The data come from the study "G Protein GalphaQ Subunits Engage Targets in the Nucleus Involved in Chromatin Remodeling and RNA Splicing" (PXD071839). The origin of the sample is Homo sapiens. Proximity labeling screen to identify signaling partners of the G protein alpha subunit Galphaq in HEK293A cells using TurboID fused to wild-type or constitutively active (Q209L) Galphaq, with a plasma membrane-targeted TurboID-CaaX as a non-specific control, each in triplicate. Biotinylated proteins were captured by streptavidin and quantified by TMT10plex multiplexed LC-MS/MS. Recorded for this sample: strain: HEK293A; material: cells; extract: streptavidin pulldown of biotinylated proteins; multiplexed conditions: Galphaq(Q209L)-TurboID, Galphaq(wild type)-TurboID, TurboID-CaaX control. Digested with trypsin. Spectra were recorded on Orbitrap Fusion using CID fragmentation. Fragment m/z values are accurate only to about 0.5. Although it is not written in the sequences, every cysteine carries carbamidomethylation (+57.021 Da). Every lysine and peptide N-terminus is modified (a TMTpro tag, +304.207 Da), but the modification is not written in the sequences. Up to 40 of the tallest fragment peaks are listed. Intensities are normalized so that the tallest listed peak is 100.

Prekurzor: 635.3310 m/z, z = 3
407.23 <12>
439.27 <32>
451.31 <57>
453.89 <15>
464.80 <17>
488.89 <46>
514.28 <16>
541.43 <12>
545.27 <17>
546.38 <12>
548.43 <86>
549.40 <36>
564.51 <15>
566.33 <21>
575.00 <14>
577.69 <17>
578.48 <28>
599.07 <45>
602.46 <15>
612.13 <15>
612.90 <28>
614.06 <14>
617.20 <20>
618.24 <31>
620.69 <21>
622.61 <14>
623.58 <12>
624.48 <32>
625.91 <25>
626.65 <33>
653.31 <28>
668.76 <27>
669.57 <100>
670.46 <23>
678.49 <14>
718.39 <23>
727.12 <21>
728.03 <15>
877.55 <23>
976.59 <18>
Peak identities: 407.23 is y4++ | 439.27 is b5++ | 451.31 is y1+ | 464.80 is y5++ | 488.89 is b6++ | 514.28 is y6++ | 566.33 is y2+ | 626.65 is b8++ | 653.31 is y3+ | 669.57 is b9++ | 718.39 is b10-H2O++ | 877.55 is b5+ | 976.59 is b6+
Peptide candidates: {"NDPFVVDCSDK": "almost certain"}
Chemical formula: C70[13C]14H132N16[15N]4O27S
Mass error: +3.6 ppm
Share of listed intensity explained: 41%
Cleavages seen: 6 of 10
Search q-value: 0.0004
Observed mass: 1902.971 Da